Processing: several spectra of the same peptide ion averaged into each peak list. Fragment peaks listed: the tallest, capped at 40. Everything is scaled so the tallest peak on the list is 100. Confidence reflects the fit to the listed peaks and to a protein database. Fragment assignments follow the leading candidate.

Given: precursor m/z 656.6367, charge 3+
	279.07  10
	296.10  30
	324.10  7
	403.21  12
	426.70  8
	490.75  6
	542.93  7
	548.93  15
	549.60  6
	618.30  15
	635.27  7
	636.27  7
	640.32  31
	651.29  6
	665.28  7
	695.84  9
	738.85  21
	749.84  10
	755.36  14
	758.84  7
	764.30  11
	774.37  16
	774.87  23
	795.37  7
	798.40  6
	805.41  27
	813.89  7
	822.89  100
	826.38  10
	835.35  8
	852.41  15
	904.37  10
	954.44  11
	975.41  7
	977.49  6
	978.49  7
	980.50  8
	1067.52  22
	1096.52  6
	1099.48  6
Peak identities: a2 (296.10), b2 (324.10), y8^2 (426.70), y9^2 (490.75), y15^3 (548.93), y6 (618.30), internal-PASFFD (665.28), y13^2 (738.85), y7 (755.36), y14^2 (774.37), y14^2 13C (774.87), y15-18^2 (813.89), y15^2 (822.89), y8 (852.41), y9 (980.50)
Putative peptide: C(cam)YPASFFDKPHLEGGDK (highly likely)
PTMs: carbamidomethylation on C1
Molecular formula: C89H126N22O27S
Matched intensity: 53%

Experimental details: The origin of the sample is Zea mays. For these spectra the fragmentation method was CID.